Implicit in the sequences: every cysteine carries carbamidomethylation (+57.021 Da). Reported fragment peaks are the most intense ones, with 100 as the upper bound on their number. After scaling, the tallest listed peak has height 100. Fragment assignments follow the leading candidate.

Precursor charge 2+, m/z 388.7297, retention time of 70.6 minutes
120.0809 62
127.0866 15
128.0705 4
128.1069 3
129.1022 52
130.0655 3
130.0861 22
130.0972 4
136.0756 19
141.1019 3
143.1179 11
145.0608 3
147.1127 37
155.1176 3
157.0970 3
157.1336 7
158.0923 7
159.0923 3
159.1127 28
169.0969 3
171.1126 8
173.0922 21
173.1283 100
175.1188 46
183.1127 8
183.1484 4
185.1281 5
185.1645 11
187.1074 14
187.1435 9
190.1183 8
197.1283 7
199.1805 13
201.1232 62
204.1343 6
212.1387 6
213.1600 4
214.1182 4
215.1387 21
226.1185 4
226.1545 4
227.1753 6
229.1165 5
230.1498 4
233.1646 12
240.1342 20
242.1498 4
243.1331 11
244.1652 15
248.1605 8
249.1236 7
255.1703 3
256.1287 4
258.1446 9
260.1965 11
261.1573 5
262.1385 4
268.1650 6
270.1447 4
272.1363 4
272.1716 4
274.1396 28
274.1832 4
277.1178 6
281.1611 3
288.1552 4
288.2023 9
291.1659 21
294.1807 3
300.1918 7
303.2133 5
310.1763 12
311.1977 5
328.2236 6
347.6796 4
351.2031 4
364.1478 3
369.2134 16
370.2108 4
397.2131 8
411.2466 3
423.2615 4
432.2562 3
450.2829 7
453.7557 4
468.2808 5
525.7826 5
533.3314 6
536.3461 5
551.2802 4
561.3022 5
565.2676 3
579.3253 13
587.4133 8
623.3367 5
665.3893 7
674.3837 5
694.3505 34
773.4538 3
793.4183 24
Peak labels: 147.1127 = y(1), 262.1385 = y(2), 201.1232 = b(2), 300.1918 = b(3), 129.1022 = y(1)-H2O, 130.0861 = y(1)-NH3, 183.1127 = b(2)-H2O, 173.1283 = a(2)
Peptide call: TVVKSDK
Confidence: long shot

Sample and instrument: Taxonomy: Homo sapiens. Sample details: strain: SUM159; material: cancer cells; resistance: MZ1-resistant; extract: total proteome. Proteins were proteolysed with trypsin. Which fragmentation method? HCD.